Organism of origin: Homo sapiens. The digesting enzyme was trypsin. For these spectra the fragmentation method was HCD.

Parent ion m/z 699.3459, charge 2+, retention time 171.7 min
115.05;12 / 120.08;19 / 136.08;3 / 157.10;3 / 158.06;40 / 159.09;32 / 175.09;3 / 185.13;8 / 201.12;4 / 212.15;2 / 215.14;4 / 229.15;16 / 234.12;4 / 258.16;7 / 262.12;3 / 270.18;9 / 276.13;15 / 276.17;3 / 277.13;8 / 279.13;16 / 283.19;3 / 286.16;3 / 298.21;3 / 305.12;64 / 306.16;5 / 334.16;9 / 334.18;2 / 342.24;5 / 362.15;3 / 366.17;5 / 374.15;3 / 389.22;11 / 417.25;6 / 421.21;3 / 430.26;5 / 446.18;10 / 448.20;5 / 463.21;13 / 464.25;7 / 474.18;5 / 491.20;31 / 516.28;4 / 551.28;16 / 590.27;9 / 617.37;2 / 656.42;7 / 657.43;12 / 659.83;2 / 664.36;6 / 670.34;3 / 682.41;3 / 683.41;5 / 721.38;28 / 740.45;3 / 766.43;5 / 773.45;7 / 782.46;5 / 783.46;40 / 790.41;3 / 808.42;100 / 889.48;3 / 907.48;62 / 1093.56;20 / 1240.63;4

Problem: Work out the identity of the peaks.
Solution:
276.17  y2 +TR
464.25  y4 +ST
551.28  y5 +S
664.36  y6 +L
721.38  y7 +G
808.42  y8 +S
907.48  y9 +V
1093.56  y10 +W
1240.63  y11 +F
158.06  b1 +[Carbamyl]-N
305.12  b2 +F
491.20  b3 +W
590.27  b4 +V
790.41  y8-H2O
889.48  y9-H2O
474.18  b3-NH3
277.13  a2
463.21  a3
201.12  internal LS
258.16  internal WV-CO
286.16  internal WV
306.16  internal FW-CO
334.16  internal FW
120.08  immonium F
159.09  immonium W

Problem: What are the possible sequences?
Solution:
- [Carbamyl]-NFWVSGLSSTTR, 99%

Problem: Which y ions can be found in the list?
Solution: y2, y4, y5, y6, y7, y8, y9, y10 and y11.

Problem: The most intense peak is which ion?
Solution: The ion y8 accounts for m/z 808.42: the last 8 residues (SGLSSTTR), charge 1+.

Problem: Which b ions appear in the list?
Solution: b1, b2, b3 and b4.

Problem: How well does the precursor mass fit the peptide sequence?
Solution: Taking 699.3440 as the calculated m/z, the error equals +2.7 ppm.